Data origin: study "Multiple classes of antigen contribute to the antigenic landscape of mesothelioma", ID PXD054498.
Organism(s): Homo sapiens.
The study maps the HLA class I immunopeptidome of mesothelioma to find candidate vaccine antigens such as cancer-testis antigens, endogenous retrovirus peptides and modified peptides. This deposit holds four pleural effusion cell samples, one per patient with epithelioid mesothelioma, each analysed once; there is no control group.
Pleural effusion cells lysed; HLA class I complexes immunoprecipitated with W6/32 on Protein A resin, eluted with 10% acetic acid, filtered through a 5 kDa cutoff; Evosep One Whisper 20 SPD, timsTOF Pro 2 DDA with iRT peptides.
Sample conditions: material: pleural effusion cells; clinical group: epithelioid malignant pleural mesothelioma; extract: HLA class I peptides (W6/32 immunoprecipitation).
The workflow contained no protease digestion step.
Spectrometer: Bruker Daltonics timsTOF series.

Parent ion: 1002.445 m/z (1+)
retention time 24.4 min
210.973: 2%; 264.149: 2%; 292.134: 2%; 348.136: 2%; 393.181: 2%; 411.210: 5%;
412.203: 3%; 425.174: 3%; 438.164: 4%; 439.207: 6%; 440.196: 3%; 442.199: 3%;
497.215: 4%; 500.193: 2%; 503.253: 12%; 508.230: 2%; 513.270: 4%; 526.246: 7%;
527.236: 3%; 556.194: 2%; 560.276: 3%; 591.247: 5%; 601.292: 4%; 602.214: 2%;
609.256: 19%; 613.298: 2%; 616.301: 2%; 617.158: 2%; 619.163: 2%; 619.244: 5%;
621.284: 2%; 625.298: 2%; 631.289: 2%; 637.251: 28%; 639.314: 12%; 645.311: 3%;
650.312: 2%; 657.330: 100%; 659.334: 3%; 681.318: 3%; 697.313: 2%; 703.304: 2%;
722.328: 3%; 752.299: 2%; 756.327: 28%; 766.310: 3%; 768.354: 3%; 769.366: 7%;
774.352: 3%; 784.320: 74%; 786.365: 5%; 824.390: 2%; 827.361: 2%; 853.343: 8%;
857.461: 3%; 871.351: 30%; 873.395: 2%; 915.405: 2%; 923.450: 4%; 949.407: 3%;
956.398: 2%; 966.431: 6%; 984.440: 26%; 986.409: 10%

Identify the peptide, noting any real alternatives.
SEEPGHFSL
Confidence in the match: near certain, 99%

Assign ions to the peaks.
| m/z | ion |
|---|---|
| 292.134 | int(PGH) |
| 439.207 | int(PGHF) |
| 500.193 | b5 |
| 503.253 | y4 |
| 560.276 | y5 |
| 609.256 | a6 |
| 619.244 | b6-H2O |
| 637.251 | b6 |
| 639.314 | y6-H2O |
| 657.330 | y6 |
| 756.327 | a7 |
| 766.310 | b7-H2O |
| 768.354 | y7-H2O |
| 784.320 | b7 |
| 786.365 | y7 |
| 853.343 | b8-H2O |
| 871.351 | b8 |
| 915.405 | y8 |
| 984.440 | precursor-H2O |

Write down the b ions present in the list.
b5, b6, b7 and b8.